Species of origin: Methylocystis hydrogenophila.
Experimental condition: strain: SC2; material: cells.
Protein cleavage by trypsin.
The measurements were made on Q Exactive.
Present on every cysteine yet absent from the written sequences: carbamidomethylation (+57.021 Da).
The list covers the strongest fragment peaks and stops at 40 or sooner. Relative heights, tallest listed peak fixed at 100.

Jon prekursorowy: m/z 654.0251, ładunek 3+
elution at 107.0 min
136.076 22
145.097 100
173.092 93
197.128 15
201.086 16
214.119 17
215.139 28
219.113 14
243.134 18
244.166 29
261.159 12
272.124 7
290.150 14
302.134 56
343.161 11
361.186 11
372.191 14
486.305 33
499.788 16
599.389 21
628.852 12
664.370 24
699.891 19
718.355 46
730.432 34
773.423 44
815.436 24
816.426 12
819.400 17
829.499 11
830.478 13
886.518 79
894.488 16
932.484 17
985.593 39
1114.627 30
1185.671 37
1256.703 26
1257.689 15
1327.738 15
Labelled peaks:
* 145.097 = a2
* 173.092 = b2
* 201.086 = int AE
* 214.119 = int AAA
* 215.139 = int EL-CO
* 219.113 = int FA
* 243.134 = int EL
* 244.166 = y2
* 261.159 = int LF
* 272.124 = int AAE
* 290.150 = int FAA
* 302.134 = b3
* 343.161 = int AAAE
* 361.186 = int FAAA
* 486.305 = y5
* 599.389 = y6
* 628.852 = y13++
* 664.370 = y14++
* 699.891 = y15++
* 730.432 = y7
* 773.423 = y16++
* 829.499 = y8
* 886.518 = y9
* 894.488 = y18++
* 985.593 = y10
* 1114.627 = y11
* 1185.671 = y12
* 1256.703 = y13
* 1327.738 = y14
Candidate: TAELFAAAAEVGVMLGGKPK
Chance of being right: 99%
Modified residues: none; Elemental formula: C88H146N22O26S; Error: +1.8 ppm; Intensity explained: 80%; Bond coverage: 15 of 19; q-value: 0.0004; Measured neutral mass: 1959.053 Da; Residues whose order the peaks leave open: T1-A2, G16-K18, P19-K20